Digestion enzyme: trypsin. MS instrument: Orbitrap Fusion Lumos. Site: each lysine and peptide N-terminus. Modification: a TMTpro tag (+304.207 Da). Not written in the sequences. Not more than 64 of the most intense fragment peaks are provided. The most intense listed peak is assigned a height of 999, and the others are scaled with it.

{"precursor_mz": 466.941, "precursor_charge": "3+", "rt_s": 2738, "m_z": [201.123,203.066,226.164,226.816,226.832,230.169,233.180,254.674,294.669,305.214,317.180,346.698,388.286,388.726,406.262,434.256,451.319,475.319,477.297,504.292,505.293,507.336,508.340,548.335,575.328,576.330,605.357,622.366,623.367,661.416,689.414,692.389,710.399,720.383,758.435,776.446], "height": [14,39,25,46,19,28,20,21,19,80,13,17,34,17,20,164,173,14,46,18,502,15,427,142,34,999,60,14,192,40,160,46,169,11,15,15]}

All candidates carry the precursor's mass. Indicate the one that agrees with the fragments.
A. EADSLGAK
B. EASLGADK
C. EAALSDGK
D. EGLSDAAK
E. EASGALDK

The peptide is EAALSDGK (C). A count of matched b and y ions gives 4 for A, 4 for B, 11 for C, 3 for D and 5 for E.

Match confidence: 99%
Assignments: 201.123 -> internal LS, 203.066 -> internal SD, 226.164 -> y1++, 254.674 -> y2++, 305.214 -> whole tag, 346.698 -> y4-H2O++, 406.262 -> a1+, 434.256 -> b1+, 451.319 -> y1+, 477.297 -> a2+, 505.293 -> b2+, 508.340 -> y2+, 548.335 -> a3+, 576.330 -> b3+, 605.357 -> y3-H2O+, 623.367 -> y3+, 661.416 -> a4+, 689.414 -> b4+, 692.389 -> y4-H2O+, 710.399 -> y4+, 758.435 -> b5-H2O+, 776.446 -> b5+